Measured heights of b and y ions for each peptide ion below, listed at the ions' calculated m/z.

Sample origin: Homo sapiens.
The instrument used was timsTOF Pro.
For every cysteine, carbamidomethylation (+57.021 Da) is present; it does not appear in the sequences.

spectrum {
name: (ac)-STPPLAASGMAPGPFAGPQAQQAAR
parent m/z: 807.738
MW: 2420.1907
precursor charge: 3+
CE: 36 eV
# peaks
425.2031;42 (b4), 435.2330;100 (y8++), 445.2518;33 (y4), 463.7438;72 (y9++), 499.2623;22 (y10++), 538.2872;88 (b5),
609.3243;58 (b6), 621.3229;28 (y12++), 644.3475;7 (y6), 649.8336;37 (y13++), 680.3614;52 (b7), 698.3600;85 (y14++),
733.8786;26 (y15++), 772.4060;56 (y7), 824.4149;54 (b9), 827.9095;66 (y17++), 869.4588;35 (y8), 906.9442;70 (y19++),
926.4803;28 (y9), 955.4553;32 (b10), 997.5174;40 (y10), 999.0047;47 (y21++), 1026.4924;35 (b11), 1047.5311;43 (y22++),
1096.0575;62 (y23++), 1241.6385;38 (y12), 1298.6600;28 (y13), 1395.7128;17 (y14)
}

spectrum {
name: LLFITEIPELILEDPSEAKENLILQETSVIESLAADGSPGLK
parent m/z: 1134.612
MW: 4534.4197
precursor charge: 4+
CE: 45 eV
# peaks
414.2711;100 (y4), 588.3755;67 (b5), 717.4182;70 (b6), 815.4258;13 (y9), 830.5022;37 (b7), 1015.5419;11 (y11)
}

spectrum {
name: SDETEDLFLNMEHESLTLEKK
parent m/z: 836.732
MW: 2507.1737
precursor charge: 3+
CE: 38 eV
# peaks
275.2078;85 (y2), 404.2504;80 (y3), 433.1565;7 (b4), 618.3821;55 (y5), 677.2261;46 (b6), 729.8665;59 (y12++),
786.4085;70 (y13++), 790.3101;67 (b7), 818.4982;54 (y7), 859.9427;60 (y14++), 916.4847;51 (y15++), 947.5408;38 (y8),
973.9982;100 (y16++), 1038.5195;48 (y17++), 1084.5997;27 (y9), 1089.0433;67 (y18++), 1153.5647;39 (y19++)
}

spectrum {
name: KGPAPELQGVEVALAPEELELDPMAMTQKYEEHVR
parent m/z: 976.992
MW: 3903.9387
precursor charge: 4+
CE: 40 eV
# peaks
553.7957;53 (b11++), 603.3299;100 (b12++), 638.8484;69 (b13++), 695.3904;75 (b14++), 730.9090;48 (b15++), 821.4516;55 (b8),
867.9005;41 (y14++), 878.4730;11 (b9), 924.4426;32 (y15++), 977.5414;28 (b10), 988.9639;40 (y16++), 1045.5059;34 (y17++),
1106.5841;28 (b11), 1223.0748;60 (y20++), 1258.5934;82 (y21++), 1389.7737;21 (b14), 1460.8108;9 (b15), 1542.7545;5 (y27++)
}

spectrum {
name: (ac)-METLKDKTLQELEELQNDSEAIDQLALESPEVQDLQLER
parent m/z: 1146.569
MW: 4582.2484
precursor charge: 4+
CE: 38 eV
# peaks
304.1616;79 (y2), 545.3042;19 (y4), 613.8224;100 (y10++), 721.8597;66 (y12++), 736.8869;68 (b12++), 760.3546;66 (b6),
778.4017;51 (y13++), 986.5008;86 (b16++), 1043.5222;35 (b17++), 1226.6376;10 (y10)
}

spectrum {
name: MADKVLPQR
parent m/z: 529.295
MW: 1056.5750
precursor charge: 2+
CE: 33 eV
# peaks
203.0849;74 (b2), 400.2303;100 (y3), 513.3143;60 (y4), 545.2752;91 (b5), 612.3828;50 (y5), 740.4777;29 (y6),
755.4120;10 (b7), 855.5047;58 (y7), 926.5418;35 (y8)
}

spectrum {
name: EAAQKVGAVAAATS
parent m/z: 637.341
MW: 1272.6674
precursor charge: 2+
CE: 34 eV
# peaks
400.1827;78 (b4), 528.2776;49 (b5), 627.3461;56 (b6), 755.4046;100 (b8), 854.4730;52 (b9), 874.4993;23 (y10),
925.5101;39 (b10), 996.5473;15 (b11), 1067.5844;51 (b12), 1073.5950;35 (y12)
}

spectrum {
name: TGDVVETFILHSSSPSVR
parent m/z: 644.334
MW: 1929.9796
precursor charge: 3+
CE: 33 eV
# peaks
274.1034;30 (b3), 373.1718;48 (b4), 472.2402;52 (b5), 541.8013;34 (y10++), 545.3042;23 (y5), 632.3362;22 (y6),
665.8593;32 (y12++), 719.3682;50 (y7), 730.3806;49 (y13++), 779.9149;100 (y14++), 829.4490;65 (y15++), 849.3989;41 (b8),
856.4271;51 (y8), 886.9625;73 (y16++), 969.5112;34 (y9)
}

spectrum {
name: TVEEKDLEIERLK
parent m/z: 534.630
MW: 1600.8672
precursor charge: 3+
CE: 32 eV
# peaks
459.2086;27 (b4), 545.3406;100 (y4), 572.3402;88 (y9++), 587.3035;37 (b5), 636.8615;55 (y10++), 658.4246;87 (y5),
702.3304;71 (b6), 787.4672;27 (y6), 900.5513;55 (y7), 1015.5782;44 (y8), 1143.6732;16 (y9)
}

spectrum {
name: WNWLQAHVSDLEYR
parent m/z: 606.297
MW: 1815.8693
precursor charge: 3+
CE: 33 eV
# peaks
301.1295;88 (b2), 545.2698;69 (y9++), 580.3090;46 (y4), 609.2991;69 (y10++), 665.8411;98 (y11++), 695.3359;19 (y5),
758.8808;100 (y12++), 782.3679;63 (y6), 881.4363;54 (y7), 936.4475;21 (b7), 1018.4952;81 (y8), 1217.5909;44 (y10)
}

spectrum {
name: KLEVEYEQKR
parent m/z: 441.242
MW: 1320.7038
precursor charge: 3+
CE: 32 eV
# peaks
216.1399;92 (y3++), 303.2139;64 (y2), 362.1928;71 (y5++), 371.2289;31 (b3), 431.2725;100 (y3), 560.3151;83 (y4),
597.3117;64 (y9++), 599.3399;48 (b5), 723.3784;85 (y5), 852.4210;71 (y6), 951.4894;81 (y7)
}

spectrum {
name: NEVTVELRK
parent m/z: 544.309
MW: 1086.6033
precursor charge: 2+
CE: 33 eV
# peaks
244.0928;46 (b2), 303.2139;33 (y2), 343.1612;30 (b3), 416.2980;45 (y3), 545.3406;75 (y4), 644.4090;44 (y5),
745.4567;100 (y6), 844.5251;91 (y7), 973.5677;41 (y8)
}